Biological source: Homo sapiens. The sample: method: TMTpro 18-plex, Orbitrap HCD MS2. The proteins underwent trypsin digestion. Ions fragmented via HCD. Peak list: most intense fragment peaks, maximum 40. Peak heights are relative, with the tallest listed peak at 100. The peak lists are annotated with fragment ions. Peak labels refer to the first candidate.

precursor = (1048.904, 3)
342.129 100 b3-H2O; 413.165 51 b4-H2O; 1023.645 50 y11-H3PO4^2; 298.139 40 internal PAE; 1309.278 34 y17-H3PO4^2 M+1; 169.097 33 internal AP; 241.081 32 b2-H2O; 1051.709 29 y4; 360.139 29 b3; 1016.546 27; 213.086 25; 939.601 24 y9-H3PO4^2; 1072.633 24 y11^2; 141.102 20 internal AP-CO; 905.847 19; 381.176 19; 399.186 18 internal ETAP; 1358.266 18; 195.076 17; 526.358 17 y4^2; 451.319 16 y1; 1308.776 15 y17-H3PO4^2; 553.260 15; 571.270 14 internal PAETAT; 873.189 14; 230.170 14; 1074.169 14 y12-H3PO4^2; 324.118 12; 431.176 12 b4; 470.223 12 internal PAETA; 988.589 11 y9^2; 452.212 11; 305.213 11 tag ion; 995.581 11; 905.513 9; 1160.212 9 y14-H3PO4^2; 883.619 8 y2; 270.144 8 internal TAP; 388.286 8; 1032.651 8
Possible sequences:
1. [Acetyl]-SETAPAETATPAPVEK[TMTpro]S[Phospho]PAK[TMTpro]K[TMTpro] 90%
Mods: acetylation on the N-terminus, a TMTpro tag on K16, phosphorylation on S17, a TMTpro tag on K20 and a TMTpro tag on K21
Molecular formula: C117[13C]21H230N27[15N]6O46P
Matched intensity: 74%
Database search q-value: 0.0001
Order not fixed by the main ion series: S1-T3, P5-T10, P11-A12, P13-S17, P18-A19